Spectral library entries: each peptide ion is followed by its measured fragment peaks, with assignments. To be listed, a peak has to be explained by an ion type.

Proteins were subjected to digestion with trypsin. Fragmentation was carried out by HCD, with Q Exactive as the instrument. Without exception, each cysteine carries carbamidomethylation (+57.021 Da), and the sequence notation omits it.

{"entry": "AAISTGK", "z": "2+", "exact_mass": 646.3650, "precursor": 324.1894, "peak_mz": [74.061, 84.081, 86.097, 115.087, 129.102, 130.086, 143.081, 147.113, 204.134, 305.182, 392.213, 505.297, 576.336], "int": [9, 64, 100, 50, 28, 6, 30, 11, 18, 15, 39, 30, 10], "ion": ["imm T", "imm K-NH3", "imm L/I", "a2", "y1-H2O", "y1-NH3", "b2", "y1", "y2", "y3", "y4", "y5", "y6"]}
Probability: 0.99

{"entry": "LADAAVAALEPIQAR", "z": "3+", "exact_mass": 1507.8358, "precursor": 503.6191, "peak_mz": [157.133, 175.119, 185.128, 242.150, 246.155, 258.108, 292.679, 300.154, 339.202, 357.176, 374.214, 442.229, 487.301, 541.299, 567.318, 584.353, 612.335, 683.374, 713.396, 826.478], "int": [24, 29, 21, 8, 6, 11, 26, 6, 6, 8, 16, 8, 9, 9, 6, 100, 18, 17, 20, 8], "ion": ["a2", "y1", "b2", "int AAV", "y2", "int ADA", "y5++", "b3", "int PIQ", "int DAAV", "y3", "b5", "y4", "b6", "y5-NH3", "y5", "b7", "b8", "y6", "y7"]}
Probability: 0.99

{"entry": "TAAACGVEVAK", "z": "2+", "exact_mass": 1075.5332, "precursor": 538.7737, "peak_mz": [84.081, 115.087, 129.102, 130.086, 133.043, 143.082, 145.097, 147.112, 155.081, 157.097, 173.092, 218.149, 226.117, 232.074, 244.129, 297.156, 303.111, 315.166, 317.218, 381.694, 417.213, 446.168, 446.259, 488.249, 529.762, 602.351, 762.380, 833.417, 904.453, 975.483], "int": [2, 13, 11, 2, 10, 13, 87, 8, 2, 9, 100, 11, 7, 2, 50, 2, 2, 7, 7, 13, 3, 3, 13, 2, 2, 32, 44, 40, 48, 3], "ion": ["imm K-NH3", "int AA-CO", "y1-H2O", "y1-NH3", "imm C(cam)", "int AA", "a2", "y1", "b2-H2O", "int GV", "b2", "y2", "b3-H2O", "int AC", "b3", "b4-H2O", "int AAC", "b4", "y3", "y7++", "y8++", "int CGVE", "y4", "y10++", "prec-H2O++", "y6", "y7", "y8", "y9", "y10"]}
Probability: 0.99